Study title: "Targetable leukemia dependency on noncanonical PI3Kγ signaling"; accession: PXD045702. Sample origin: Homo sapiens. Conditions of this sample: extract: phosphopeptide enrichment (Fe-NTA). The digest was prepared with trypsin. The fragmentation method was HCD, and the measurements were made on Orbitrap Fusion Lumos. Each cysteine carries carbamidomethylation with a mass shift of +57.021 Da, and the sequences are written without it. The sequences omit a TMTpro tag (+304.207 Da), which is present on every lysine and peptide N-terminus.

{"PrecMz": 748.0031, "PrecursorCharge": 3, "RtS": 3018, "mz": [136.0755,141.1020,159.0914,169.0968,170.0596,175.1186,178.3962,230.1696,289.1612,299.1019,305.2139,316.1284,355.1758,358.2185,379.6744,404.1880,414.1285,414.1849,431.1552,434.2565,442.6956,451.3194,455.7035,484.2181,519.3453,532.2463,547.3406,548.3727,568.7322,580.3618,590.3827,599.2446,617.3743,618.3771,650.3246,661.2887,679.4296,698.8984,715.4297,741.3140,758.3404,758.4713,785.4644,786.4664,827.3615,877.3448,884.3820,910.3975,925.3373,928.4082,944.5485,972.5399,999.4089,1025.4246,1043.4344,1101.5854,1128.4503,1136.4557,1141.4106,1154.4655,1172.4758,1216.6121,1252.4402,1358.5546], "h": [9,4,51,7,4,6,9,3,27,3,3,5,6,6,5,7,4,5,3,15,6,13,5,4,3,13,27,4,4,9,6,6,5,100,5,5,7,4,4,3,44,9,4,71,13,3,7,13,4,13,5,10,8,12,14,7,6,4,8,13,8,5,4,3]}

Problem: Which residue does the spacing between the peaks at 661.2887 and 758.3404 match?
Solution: Here the gap is 97.0517, a match for proline (P) with its residue mass of 97.0528.

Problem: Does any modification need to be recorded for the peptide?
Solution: Yes, report phosphorylation on S10.

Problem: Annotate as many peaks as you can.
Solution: b3 618.3771 | b5 786.4664 | immonium W 159.0914 | y6 758.3404 | b2 547.3406 | y2 289.1612 | b1 434.2565 | y9-H3PO4 1043.4344 | y4 532.2463 | y8-H3PO4 928.4082 | y7-H3PO4 827.3615 | b6 972.5399 | a5 758.4713 | y10-H3PO4 1172.4758 | y9 1141.4106 | internal AP 169.0968 | b7 1101.5854 | y3 404.1880 | internal PAWED 599.2446 | y1 175.1186 | internal PAW 355.1758 | a3 590.3827 | b8 1216.6121 | y7-H3PO4²⁺ 414.1849 | y5 661.2887 | internal WE 316.1284 | y6²⁺ 379.6744 | a6 944.5485 | y7 925.3373 | internal PAWE 484.2181 | b4 715.4297 | y10-H2O 1252.4402 | internal AP-CO 141.1020 | y6-NH3 741.3140 | a2 519.3453 | y11-H3PO4 1358.5546 | whole tag 305.2139 | internal WED 431.1552

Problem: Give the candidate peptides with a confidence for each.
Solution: ELAPAWEDTS[Phospho]PEQDNR (confident)